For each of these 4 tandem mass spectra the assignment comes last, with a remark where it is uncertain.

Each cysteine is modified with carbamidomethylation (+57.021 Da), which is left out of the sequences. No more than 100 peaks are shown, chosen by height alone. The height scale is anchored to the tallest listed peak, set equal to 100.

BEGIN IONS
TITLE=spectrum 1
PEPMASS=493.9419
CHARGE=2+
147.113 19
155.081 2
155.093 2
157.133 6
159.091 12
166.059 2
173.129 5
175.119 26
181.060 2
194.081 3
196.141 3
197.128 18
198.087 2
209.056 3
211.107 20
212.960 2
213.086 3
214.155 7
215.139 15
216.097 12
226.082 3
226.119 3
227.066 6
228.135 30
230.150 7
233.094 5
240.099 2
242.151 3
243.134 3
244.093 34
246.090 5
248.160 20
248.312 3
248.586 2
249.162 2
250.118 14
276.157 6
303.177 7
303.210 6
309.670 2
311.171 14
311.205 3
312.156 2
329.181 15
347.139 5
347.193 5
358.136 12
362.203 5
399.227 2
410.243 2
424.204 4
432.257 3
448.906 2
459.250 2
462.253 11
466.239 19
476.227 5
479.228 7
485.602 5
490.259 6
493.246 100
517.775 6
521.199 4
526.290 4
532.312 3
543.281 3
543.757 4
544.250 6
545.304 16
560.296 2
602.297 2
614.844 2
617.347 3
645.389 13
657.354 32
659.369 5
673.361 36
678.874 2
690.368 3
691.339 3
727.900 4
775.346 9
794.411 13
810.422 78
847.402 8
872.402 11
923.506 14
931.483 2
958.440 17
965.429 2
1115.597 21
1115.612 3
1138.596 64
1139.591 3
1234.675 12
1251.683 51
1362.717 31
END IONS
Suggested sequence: not identified

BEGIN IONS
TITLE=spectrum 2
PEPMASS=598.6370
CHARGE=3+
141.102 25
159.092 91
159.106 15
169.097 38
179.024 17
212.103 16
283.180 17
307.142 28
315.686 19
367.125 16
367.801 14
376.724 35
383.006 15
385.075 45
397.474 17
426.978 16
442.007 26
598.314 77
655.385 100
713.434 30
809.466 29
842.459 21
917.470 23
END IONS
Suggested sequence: not identified

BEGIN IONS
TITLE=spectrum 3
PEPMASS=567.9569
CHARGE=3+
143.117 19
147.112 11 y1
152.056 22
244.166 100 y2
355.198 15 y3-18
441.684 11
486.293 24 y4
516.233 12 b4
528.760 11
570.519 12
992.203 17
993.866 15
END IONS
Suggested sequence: EKEEPVDFEILEPK
Assignment confidence: 90%
Close rivals: nothing close

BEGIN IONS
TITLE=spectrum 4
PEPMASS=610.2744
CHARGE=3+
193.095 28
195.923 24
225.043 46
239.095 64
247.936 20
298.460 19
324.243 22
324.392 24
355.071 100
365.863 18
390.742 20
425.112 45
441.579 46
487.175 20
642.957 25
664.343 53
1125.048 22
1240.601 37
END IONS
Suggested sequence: no reliable match

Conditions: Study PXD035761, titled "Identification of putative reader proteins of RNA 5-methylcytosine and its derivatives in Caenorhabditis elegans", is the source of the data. Biological source: Caenorhabditis elegans. RNA pulldown study to find proteins that read 5-methylcytosine (m5C) and its oxidised derivatives (hm5C, hm5Cm, f5C) in C. elegans. Biotinylated RNA baits carrying modified cytosines in single-strand, double-strand and loop contexts were incubated with whole-worm lysates from gravid adults, with beads-only and unmodified-C baits as controls, in biological triplicate. Enzyme: trypsin. Tandem mass spectra were obtained on Q Exactive. Peaks come from MaxQuant's processed lists, in which most multiply charged fragments are given as 1+.